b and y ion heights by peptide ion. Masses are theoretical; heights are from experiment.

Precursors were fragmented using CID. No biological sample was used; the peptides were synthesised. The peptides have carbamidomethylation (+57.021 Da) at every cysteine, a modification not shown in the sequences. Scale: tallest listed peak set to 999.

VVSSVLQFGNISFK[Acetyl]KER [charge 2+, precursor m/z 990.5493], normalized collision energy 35
1. 286.176:10 <b3>
2. 373.208:70 <b4>
3. 432.257:100 <y3>
4. 472.277:50 <b5>
5. 532.298:50 <y8²⁺>
6. 560.809:40 <y9²⁺>
7. 585.361:120 <b6>
8. 602.362:220 <y4>
9. 634.343:60 <y10²⁺>
10. 698.373:150 <y11²⁺>
11. 713.419:130 <b7>
12. 749.430:220 <y5>
13. 754.915:240 <y12²⁺>
14. 774.925:70 <b14²⁺>
15. 804.449:240 <y13²⁺>
16. 836.462:609 <y6>
17. 838.972:60 <b15²⁺>
18. 847.965:130 <y14²⁺>
19. 860.488:260 <b8>
20. 891.481:569 <y15²⁺>
21. 903.493:40 <b16²⁺>
22. 917.509:200 <b9>
23. 941.015:150 <y16²⁺>
24. 949.547:420 <y7>
25. 1031.552:70 <b10>
26. 1063.589:220 <y8>
27. 1120.611:999 <y9>
28. 1144.636:140 <b11>
29. 1231.668:70 <b12>
30. 1267.679:919 <y10>
31. 1378.737:270 <b13>
32. 1395.738:649 <y11>
33. 1508.822:440 <y12>
34. 1548.842:30 <b14>
35. 1607.890:40 <y13>
36. 1676.937:20 <b15>
37. 1694.922:20 <y14>
38. 1781.954:20 <y15>
39. 1805.980:40 <b16>

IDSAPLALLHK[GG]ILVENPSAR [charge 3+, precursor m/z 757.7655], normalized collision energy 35
1. 229.118:40 <b2>
2. 316.150:30 <b3>
3. 333.188:10 <y3>
4. 387.187:50 <b4>
5. 430.241:190 <y4>
6. 443.243:20 <y8²⁺>
7. 484.240:10 <b5>
8. 499.785:10 <y9²⁺>
9. 516.298:10 <b10²⁺>
10. 544.284:240 <y5>
11. 597.324:30 <b6>
12. 620.854:20 <y10²⁺>
13. 637.367:70 <b11²⁺>
14. 668.361:60 <b7>
15. 673.326:350 <y6>
16. 689.383:100 <y11²⁺>
17. 693.909:380 <b12²⁺>
18. 745.926:90 <y12²⁺>
19. 772.395:480 <y7>
20. 781.445:50 <b8>
21. 799.985:180 <b14²⁺>
22. 802.468:90 <y13²⁺>
23. 837.986:130 <y14²⁺>
24. 864.506:110 <b15²⁺>
25. 885.479:500 <y8>
26. 894.529:110 <b9>
27. 921.528:100 <b16²⁺>
28. 943.055:999 <y16²⁺>
29. 970.054:20 <b17²⁺>
30. 978.573:170 <y17²⁺>
31. 998.563:50 <y9>
32. 1013.570:140 <b18²⁺>
33. 1022.089:360 <y18²⁺>
34. 1031.588:40 <b10>
35. 1049.089:30 <b19²⁺>
36. 1079.603:90 <y19²⁺>
37. 1273.726:10 <b11>
38. 1386.810:10 <b12>

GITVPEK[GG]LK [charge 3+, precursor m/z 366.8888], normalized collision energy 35
1. 147.113:20 <y1>
2. 171.113:150 <b2>
3. 251.671:10 <y3²⁺>
4. 260.197:60 <y2>
5. 272.160:20 <b3>
6. 414.253:100 <y6²⁺>
7. 464.777:999 <y7²⁺>
8. 502.335:80 <y3>
9. 631.377:30 <y4>
10. 728.430:180 <y5>

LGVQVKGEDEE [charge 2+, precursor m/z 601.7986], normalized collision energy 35
1. 270.181:272 <b3>
2. 277.103:68 <y2>
3. 313.205:91 <b6²⁺>
4. 341.716:431 <b7²⁺>
5. 353.648:91 <y6²⁺>
6. 392.130:159 <y3>
7. 398.240:363 <b4>
8. 403.182:45 <y7²⁺>
9. 406.237:45 <b8²⁺>
10. 463.751:227 <b9²⁺>
11. 467.212:91 <y8²⁺>
12. 497.308:681 <b5>
13. 516.746:681 <y9²⁺>
14. 521.173:182 <y4>
15. 528.272:999 <b10²⁺>
16. 545.257:636 <y10²⁺>
17. 578.194:500 <y5>
18. 625.403:227 <b6>
19. 682.425:68 <b7>
20. 706.289:954 <y6>
21. 805.357:976 <y7>
22. 811.467:545 <b8>
23. 926.494:636 <b9>
24. 933.416:726 <y8>
25. 1032.484:91 <y9>
26. 1055.537:590 <b10>
27. 1089.506:159 <y10>

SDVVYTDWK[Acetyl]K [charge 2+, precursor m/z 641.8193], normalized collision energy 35
1. 203.066:20 <b2>
2. 302.135:370 <b3>
3. 317.218:60 <y2>
4. 401.203:290 <b4>
5. 441.721:10 <y6²⁺>
6. 491.256:20 <y7²⁺>
7. 503.298:110 <y3>
8. 540.790:190 <y8²⁺>
9. 564.266:240 <b5>
10. 568.767:50 <b9²⁺>
11. 598.303:40 <y9²⁺>
12. 618.325:190 <y4>
13. 665.314:90 <b6>
14. 719.372:410 <y5>
15. 780.341:80 <b7>
16. 882.436:999 <y6>
17. 966.420:50 <b8>
18. 981.504:400 <y7>
19. 1080.572:50 <y8>
20. 1136.526:190 <b9>

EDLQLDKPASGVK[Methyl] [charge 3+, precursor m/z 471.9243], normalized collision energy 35
1. 245.077:10 <b2>
2. 286.674:390 <y6²⁺>
3. 317.218:60 <y3>
4. 350.721:320 <y7²⁺>
5. 358.161:10 <b3>
6. 404.250:220 <y4>
7. 408.235:679 <y8²⁺>
8. 421.716:20 <b7²⁺>
9. 464.777:999 <y9²⁺>
10. 475.287:30 <y5>
11. 528.806:190 <y10²⁺>
12. 572.340:320 <y6>
13. 585.348:40 <y11²⁺>

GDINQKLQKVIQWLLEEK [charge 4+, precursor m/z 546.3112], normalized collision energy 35
1. 173.056:20 <b2>
2. 259.645:40 <y4²⁺>
3. 276.155:30 <y2>
4. 286.140:60 <b3>
5. 316.187:40 <y5²⁺>
6. 328.672:20 <b6²⁺>
7. 342.529:20 <b9³⁺>
8. 400.183:40 <b4>
9. 405.198:80 <y3>
10. 409.226:70 <y6²⁺>
11. 413.247:20 <b11³⁺>
12. 449.243:10 <b8²⁺>
13. 455.933:160 <b12³⁺>
14. 471.942:10 <y11³⁺>
15. 473.256:20 <y7²⁺>
16. 509.636:50 <y12³⁺>
17. 513.291:50 <b9²⁺>
18. 518.282:999 <y4>
19. 528.241:200 <b5>
20. 529.798:70 <y8²⁺>
21. 555.654:60 <b14³⁺>
22. 562.825:20 <b10²⁺>
23. 579.332:10 <y9²⁺>
24. 593.349:50 <b15³⁺>
25. 595.021:20 <y14³⁺>
26. 619.367:40 <b11²⁺>
27. 631.366:170 <y5>
28. 633.035:260 <y15³⁺>
29. 636.363:20 <b16³⁺>
30. 656.336:10 <b6>
31. 670.730:709 <y16³⁺>
32. 679.377:20 <b17³⁺>
33. 683.396:270 <b12²⁺>
34. 707.409:10 <y11²⁺>
35. 709.072:30 <y17³⁺>
36. 763.951:10 <y12²⁺>
37. 769.420:90 <b7>
38. 776.436:739 <b13²⁺>
39. 817.445:140 <y6>
40. 832.978:80 <b14²⁺>
41. 945.504:20 <y7>

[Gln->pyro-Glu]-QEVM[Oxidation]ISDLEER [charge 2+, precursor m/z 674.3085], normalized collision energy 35
1. 304.162:100 <y2>
2. 340.150:70 <b3>
3. 433.204:240 <y3>
4. 487.186:619 <b4>
5. 504.737:170 <y8²⁺>
6. 546.288:190 <y4>
7. 554.271:230 <y9²⁺>
8. 600.270:440 <b5>
9. 618.792:30 <y10²⁺>
10. 661.315:250 <y5>
11. 687.302:100 <b6>
12. 748.347:999 <y6>
13. 802.329:120 <b7>
14. 861.431:320 <y7>
15. 915.413:150 <b8>
16. 1008.467:40 <y8>
17. 1044.455:80 <b9>
18. 1173.498:40 <b10>